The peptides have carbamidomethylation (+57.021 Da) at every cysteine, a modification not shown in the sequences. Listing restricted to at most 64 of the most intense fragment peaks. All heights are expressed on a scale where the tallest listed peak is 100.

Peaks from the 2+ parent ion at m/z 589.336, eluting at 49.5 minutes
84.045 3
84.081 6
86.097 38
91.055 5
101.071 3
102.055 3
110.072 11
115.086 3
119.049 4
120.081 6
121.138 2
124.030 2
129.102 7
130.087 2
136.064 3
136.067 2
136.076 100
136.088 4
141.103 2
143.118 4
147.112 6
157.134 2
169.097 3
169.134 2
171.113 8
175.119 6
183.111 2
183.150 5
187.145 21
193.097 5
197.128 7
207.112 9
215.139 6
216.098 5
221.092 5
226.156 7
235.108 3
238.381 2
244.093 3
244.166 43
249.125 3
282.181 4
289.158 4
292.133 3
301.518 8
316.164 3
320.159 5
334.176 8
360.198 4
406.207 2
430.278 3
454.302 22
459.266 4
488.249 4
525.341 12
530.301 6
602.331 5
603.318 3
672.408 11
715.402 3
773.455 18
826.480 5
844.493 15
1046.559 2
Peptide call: LGYATFAPLPK [0.99]
Mods: none; Theoretical neutral mass: 1176.6543 Da; Matched intensity: 71%; Cleavages seen: 8 of 10; Taxon: Streptomyces peucetius; Precursor neutral mass: 1176.657 Da; Residues the ladder does not order: L1-G2, P8-L9
Marked peaks: 136.076: imm. Y, 244.166: y2, 86.097: imm. L/I, 454.302: y4, 773.455: y7, 844.493: y8, 525.341: y5, 672.408: y6, 207.112: internal YA-CO, 334.176: b3, 171.113: b2, 226.156: y2-H2O, 129.102: y1-H2O, 120.081: imm. F, 84.081: imm. K-NH3, 147.112: y1, 193.097: internal GY-CO, 221.092: internal GY, 826.480: y8-H2O, 320.159: internal ATF, 282.181: internal APL, 143.118: a2, 488.249: b5-H2O, 235.108: internal YA, 169.097: internal AP, 316.164: b3-H2O, 249.125: internal TF, 1046.559: y10-H2O, 141.103: internal AP-CO, 130.087: y1-NH3

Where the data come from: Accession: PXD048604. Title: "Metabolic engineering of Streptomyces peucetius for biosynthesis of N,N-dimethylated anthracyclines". organism=Streptomyces peucetius subsp. caesius. Proteins were proteolysed with trypsin. Run on Q Exactive HF, fragmented with HCD.